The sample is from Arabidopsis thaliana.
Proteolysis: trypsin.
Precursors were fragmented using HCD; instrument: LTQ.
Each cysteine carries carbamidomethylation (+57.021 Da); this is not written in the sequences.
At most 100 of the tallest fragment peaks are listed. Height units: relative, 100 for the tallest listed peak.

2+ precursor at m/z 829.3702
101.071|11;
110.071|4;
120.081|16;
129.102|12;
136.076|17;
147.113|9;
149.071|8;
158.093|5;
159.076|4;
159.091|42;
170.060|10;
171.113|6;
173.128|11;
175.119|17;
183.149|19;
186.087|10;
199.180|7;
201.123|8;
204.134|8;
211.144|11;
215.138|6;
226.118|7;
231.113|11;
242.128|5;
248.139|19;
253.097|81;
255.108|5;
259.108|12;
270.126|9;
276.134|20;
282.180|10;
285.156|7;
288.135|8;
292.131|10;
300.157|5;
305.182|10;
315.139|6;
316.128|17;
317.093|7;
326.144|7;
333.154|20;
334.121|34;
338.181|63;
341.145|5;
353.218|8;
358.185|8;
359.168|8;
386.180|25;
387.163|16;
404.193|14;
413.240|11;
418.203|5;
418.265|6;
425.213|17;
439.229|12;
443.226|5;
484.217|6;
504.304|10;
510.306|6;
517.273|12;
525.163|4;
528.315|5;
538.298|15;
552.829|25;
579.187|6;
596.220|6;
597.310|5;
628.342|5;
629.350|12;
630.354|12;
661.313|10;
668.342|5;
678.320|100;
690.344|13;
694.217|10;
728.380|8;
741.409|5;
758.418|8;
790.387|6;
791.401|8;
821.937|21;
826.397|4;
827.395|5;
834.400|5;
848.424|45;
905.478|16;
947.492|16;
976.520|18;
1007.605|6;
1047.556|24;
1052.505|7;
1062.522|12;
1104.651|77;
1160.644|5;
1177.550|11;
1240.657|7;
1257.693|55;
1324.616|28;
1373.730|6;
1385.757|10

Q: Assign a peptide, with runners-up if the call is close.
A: WM(+15.99)FDDVGIPQDYR (very strong, 98%)

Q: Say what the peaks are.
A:
m/z 101.071: Imm-Q
m/z 120.081: Imm-F
m/z 136.076: Imm-Y
m/z 158.093: y(1)-17
m/z 159.091: Imm-W
m/z 175.119: y(1)
m/z 270.126: b(2)-64
m/z 334.121: b(2)
m/z 338.181: y(2)
m/z 341.145: PQD internal
m/z 525.163: M(+15.99)FDD internal
m/z 596.220: b(4)
m/z 678.320: y(5)
m/z 791.401: y(6)
m/z 848.424: y(7)
m/z 947.492: y(8)
m/z 1062.522: y(9)
m/z 1177.550: y(10)
m/z 1324.616: y(11)

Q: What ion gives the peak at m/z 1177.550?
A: You are looking at y(10) at m/z 1177.550, which corresponds to the last 10 residues (DDVGIPQDYR), charge 1+.

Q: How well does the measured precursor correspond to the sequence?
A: Calc. m/z 829.3694, error +1.0 ppm.

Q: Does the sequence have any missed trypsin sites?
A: The peptide contains none.

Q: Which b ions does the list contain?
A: b2 and b4.